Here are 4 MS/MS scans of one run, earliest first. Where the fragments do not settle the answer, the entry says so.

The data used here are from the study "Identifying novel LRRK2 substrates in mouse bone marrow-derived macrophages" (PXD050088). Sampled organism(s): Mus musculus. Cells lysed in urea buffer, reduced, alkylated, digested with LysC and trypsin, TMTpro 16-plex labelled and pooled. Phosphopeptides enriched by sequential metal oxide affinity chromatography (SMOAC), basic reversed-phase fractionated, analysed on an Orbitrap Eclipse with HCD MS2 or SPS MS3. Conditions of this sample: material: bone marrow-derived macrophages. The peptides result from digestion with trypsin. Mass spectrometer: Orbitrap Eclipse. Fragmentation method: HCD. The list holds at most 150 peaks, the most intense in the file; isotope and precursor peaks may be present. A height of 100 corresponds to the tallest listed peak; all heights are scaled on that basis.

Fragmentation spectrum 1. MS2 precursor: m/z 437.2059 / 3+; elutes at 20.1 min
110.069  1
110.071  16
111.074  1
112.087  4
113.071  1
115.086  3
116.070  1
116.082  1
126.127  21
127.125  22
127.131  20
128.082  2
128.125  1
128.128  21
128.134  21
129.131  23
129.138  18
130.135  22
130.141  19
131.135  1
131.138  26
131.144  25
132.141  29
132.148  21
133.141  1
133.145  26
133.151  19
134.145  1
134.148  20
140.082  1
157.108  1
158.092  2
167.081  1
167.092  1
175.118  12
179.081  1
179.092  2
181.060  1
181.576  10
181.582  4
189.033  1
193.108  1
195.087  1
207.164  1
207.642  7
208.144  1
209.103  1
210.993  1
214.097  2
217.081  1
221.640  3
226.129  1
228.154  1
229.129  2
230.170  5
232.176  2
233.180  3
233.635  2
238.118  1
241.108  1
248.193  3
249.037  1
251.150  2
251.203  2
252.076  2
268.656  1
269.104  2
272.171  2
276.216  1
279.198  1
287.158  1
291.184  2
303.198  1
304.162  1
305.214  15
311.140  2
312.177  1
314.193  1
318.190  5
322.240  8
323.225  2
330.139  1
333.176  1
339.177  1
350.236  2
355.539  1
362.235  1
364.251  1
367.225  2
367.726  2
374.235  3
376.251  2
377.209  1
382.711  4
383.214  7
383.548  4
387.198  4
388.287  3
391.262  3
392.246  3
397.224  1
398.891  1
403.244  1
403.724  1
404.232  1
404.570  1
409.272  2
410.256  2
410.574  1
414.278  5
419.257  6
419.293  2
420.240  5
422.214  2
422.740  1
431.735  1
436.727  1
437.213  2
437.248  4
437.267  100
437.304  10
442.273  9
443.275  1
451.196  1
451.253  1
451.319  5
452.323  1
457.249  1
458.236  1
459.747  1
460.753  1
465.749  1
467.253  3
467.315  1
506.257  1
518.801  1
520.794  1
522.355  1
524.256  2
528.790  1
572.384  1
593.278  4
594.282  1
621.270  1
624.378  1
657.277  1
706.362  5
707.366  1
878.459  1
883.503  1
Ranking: {"[TMTpro]-HLS[Phospho]HM[Oxidation]ER": "fairly high"}
Calculated mass: 1308.5971 Da
Peaks accounted for: {"110.071": "imm. H", "111.074": "imm. H isotope", "112.087": "imm. R-NH3", "126.127": "tag reporter", "127.125": "tag reporter", "127.131": "tag reporter", "128.125": "tag reporter", "128.128": "tag reporter", "128.134": "tag reporter", "129.131": "tag reporter", "129.138": "tag reporter", "130.135": "tag reporter", "130.141": "tag reporter", "131.135": "tag reporter", "131.138": "tag reporter", "131.144": "tag reporter", "132.141": "tag reporter", "132.148": "tag reporter", "133.141": "tag reporter", "133.145": "tag reporter", "133.151": "tag reporter", "134.145": "tag reporter", "134.148": "tag reporter", "157.108": "y1-H2O+", "158.092": "y1-NH3+", "175.118": "y1+", "221.640": "b1++", "304.162": "y2+", "305.214": "tag ion", "387.198": "y3-CH4SO+", "414.278": "a1+", "442.273": "b1+", "443.275": "b1+ isotope", "451.196": "y3+", "524.256": "y4-CH4SO+", "624.378": "b3-H3PO4+", "657.277": "y5-H3PO4+"}

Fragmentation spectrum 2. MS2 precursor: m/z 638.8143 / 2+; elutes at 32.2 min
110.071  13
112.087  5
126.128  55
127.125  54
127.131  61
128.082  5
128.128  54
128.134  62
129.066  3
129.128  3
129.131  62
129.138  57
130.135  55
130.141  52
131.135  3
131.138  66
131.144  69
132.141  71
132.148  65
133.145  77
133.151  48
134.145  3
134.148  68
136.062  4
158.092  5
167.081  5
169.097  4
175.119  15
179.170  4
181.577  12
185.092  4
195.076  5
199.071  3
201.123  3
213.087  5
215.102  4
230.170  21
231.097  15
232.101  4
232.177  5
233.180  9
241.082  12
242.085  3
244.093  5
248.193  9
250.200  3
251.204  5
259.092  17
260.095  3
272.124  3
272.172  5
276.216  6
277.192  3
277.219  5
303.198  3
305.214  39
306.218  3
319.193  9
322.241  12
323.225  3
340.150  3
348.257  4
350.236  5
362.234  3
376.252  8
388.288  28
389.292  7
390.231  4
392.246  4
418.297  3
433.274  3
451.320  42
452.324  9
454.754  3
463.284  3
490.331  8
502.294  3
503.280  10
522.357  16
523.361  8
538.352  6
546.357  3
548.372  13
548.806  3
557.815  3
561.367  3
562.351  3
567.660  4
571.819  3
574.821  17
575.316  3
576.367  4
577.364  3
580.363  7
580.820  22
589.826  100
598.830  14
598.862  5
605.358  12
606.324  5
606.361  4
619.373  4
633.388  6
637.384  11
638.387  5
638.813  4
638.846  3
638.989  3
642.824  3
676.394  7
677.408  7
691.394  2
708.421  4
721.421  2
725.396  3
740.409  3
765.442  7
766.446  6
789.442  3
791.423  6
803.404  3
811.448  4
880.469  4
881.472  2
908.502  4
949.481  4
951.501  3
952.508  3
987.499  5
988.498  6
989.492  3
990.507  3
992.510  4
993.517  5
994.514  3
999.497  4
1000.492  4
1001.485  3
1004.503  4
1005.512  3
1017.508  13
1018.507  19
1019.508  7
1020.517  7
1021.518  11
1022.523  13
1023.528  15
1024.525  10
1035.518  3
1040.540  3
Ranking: {"[TMTpro]-ASLGSSQS[Phospho]R": "very low", "[TMTpro]-ASLGS[Phospho]SQSR": "very low", "[TMTpro]-ASLGSS[Phospho]QSR": "very low"}
Peaks accounted for for the leading candidate: {"112.087": "imm. R-NH3", "126.128": "tag reporter", "127.125": "tag reporter", "127.131": "tag reporter", "128.128": "tag reporter", "128.134": "tag reporter", "129.128": "tag reporter", "129.131": "tag reporter", "129.138": "tag reporter", "130.135": "tag reporter", "130.141": "tag reporter", "131.135": "tag reporter", "131.138": "tag reporter", "131.144": "tag reporter", "132.141": "tag reporter", "132.148": "tag reporter", "133.145": "tag reporter", "133.151": "tag reporter", "134.145": "tag reporter", "134.148": "tag reporter", "158.092": "y1-NH3+", "175.119": "y1+", "305.214": "tag ion", "306.218": "tag ion isotope", "348.257": "a1+", "376.252": "b1+", "463.284": "b2+", "548.372": "a3+", "576.367": "b3+", "589.826": "precursor-H3PO4++", "633.388": "b4+", "638.813": "precursor++", "789.442": "b6-H2O+", "803.404": "y8-H3PO4+"}

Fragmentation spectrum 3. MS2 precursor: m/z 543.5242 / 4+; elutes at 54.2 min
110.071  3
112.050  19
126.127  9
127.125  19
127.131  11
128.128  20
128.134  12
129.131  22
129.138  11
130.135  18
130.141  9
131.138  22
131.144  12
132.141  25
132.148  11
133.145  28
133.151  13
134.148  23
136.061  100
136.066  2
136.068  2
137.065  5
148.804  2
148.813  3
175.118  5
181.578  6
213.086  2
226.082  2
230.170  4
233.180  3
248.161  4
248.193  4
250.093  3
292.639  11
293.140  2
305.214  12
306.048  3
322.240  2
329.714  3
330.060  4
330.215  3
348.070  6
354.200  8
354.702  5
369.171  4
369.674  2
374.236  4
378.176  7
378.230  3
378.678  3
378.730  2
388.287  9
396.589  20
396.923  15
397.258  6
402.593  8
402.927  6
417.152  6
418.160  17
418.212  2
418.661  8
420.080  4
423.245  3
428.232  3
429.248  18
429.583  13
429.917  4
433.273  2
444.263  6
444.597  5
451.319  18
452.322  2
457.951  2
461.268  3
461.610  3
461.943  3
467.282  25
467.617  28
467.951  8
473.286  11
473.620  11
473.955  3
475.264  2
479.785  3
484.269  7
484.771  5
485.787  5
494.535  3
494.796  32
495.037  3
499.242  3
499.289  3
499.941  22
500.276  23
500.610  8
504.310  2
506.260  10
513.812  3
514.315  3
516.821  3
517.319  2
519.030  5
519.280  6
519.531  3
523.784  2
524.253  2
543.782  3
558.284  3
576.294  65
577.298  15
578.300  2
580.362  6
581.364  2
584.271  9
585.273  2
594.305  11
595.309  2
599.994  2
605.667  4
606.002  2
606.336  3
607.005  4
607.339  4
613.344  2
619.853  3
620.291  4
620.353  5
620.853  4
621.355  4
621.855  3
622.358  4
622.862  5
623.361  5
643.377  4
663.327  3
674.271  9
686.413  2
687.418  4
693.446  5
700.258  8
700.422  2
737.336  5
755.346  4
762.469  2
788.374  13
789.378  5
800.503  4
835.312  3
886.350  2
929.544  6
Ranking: {"[TMTpro]-S[Phospho]SDPDLRRS[Phospho]LEK[TMTpro]": "medium", "[TMTpro]-SS[Phospho]DPDLRRS[Phospho]LEK[TMTpro]": "very low"}
Protein: Zinc finger, C3H1-type containing (Zfc3h1, B2RT41)
Peaks accounted for for the leading candidate: {"126.127": "tag reporter", "127.125": "tag reporter", "127.131": "tag reporter", "128.128": "tag reporter", "128.134": "tag reporter", "129.131": "tag reporter", "129.138": "tag reporter", "130.135": "tag reporter", "130.141": "tag reporter", "131.138": "tag reporter", "131.144": "tag reporter", "132.141": "tag reporter", "132.148": "tag reporter", "133.145": "tag reporter", "133.151": "tag reporter", "134.148": "tag reporter", "305.214": "tag ion", "429.248": "y7+++", "429.583": "y7+++ isotope", "429.917": "y7+++ 2nd isotope", "451.319": "y1+", "452.322": "y1+ isotope", "461.268": "b2-H3PO4+", "499.941": "y9+++", "500.276": "y9+++ isotope", "500.610": "y9+++ 2nd isotope", "519.030": "precursor-H3PO4++++", "519.280": "precursor-H3PO4++++ isotope", "519.531": "precursor-H3PO4++++ 2nd isotope", "576.294": "b3-H3PO4+", "577.298": "b3-H3PO4+ isotope", "578.300": "b3-H3PO4+ 2nd isotope", "580.362": "y2+", "581.364": "y2+ isotope", "674.271": "b3+", "693.446": "y3+", "700.422": "y9-H3PO4++", "762.469": "y4-H3PO4+", "788.374": "b5-H3PO4+", "789.378": "b5-H3PO4+ isotope", "886.350": "b5+"}

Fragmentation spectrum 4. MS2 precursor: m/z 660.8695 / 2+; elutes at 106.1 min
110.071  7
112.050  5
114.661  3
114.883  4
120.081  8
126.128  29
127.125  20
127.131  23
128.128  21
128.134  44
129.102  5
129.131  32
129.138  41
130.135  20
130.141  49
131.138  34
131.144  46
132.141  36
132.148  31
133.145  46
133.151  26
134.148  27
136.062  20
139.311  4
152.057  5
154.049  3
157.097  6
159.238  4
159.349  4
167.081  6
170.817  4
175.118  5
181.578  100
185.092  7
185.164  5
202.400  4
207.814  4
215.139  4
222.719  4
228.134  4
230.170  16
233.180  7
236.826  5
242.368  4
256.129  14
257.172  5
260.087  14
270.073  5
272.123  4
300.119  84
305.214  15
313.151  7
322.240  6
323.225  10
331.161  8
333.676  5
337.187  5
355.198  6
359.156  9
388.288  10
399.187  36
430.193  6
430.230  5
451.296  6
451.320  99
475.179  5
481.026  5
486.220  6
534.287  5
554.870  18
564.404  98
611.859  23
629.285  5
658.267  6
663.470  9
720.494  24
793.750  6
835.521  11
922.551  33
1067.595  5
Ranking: unassigned